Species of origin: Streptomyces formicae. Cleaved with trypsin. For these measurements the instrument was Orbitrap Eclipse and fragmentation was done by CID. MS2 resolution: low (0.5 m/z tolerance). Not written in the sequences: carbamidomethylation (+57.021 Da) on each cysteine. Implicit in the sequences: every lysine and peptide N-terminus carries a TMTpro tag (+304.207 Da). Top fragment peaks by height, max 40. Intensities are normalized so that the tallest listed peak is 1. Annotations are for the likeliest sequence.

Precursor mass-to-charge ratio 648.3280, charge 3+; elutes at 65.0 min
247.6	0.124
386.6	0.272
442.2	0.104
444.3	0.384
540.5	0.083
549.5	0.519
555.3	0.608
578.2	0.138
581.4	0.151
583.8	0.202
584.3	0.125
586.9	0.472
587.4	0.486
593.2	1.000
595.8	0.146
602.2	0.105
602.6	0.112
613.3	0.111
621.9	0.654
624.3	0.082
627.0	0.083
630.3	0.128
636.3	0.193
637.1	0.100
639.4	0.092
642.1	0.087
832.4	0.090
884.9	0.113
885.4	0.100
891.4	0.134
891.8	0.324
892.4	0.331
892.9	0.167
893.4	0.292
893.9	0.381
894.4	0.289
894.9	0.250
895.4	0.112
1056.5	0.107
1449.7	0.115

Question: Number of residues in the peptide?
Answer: 12 residues.

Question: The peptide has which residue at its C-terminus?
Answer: Arginine, i.e. R.

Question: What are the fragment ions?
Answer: y3++ +RYR 247.6; y5++ +YD 386.6; y6++ +D 444.3; b1+ +H 442.2; b2+ +L 555.3; b6+ 1056.5; b9+ +DYD 1449.7; b11++ +RY 884.9

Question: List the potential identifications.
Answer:
1) HLISWDDYDRYR | 0.99